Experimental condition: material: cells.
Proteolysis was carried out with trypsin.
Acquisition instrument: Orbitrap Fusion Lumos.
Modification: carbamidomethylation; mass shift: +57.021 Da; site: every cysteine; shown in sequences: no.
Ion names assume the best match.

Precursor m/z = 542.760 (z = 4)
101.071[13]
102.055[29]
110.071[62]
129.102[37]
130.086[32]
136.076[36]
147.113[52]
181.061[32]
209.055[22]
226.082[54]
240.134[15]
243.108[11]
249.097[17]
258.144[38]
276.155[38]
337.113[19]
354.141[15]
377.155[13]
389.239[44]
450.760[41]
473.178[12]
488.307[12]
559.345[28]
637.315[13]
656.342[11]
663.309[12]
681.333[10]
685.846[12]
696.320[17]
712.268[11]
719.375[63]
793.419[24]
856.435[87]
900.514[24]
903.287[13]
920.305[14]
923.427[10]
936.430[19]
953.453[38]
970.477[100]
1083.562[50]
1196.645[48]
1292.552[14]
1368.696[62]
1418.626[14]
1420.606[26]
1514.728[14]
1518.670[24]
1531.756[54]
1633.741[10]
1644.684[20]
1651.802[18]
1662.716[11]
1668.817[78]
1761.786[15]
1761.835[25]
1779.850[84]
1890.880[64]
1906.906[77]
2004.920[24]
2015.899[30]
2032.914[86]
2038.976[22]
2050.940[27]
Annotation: 147.113 y_1 +K; 276.155 y_2 +E; 389.239 y_3 +L; 488.307 y_4 +V; 559.345 y_5 +A; 719.375 y_6 +C; 856.435 y_7 +H; 970.477 y_8 +N; 1083.562 y_9 +L; 1196.645 y_10 +L; 656.342 y_11++ +D; 1368.696 y_12 +G; 1531.756 y_13 +Y; 1668.817 y_14 +H; 2038.976 y_17 +NQQ; 129.102 y_1-H2O; 130.086 y_1-NH3; 258.144 y_2-H2O; 953.453 y_8-NH3; 1514.728 y_13-NH3; 1651.802 y_14-NH3; 1779.850 y_15-NH3; 1906.906 y_16-H2O; 226.082 b_2-H2O; 354.141 b_3-H2O; 1662.716 b_14-H2O; 1761.786 b_15-H2O; 102.055 a_1; 243.108 int NQ; 473.178 int HYGD; 101.071 Imm-Q; 110.071 Imm-H; 136.076 Imm-Y
Possible identities:
#1 ENQQHYGDLLNHCAVLEK (confidence 99%)
PTMs: only the fixed ones
Intensity explained: 66%
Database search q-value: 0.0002
Observed mass: 2167.011 Da
Order not fixed by the main ion series: N2-Q4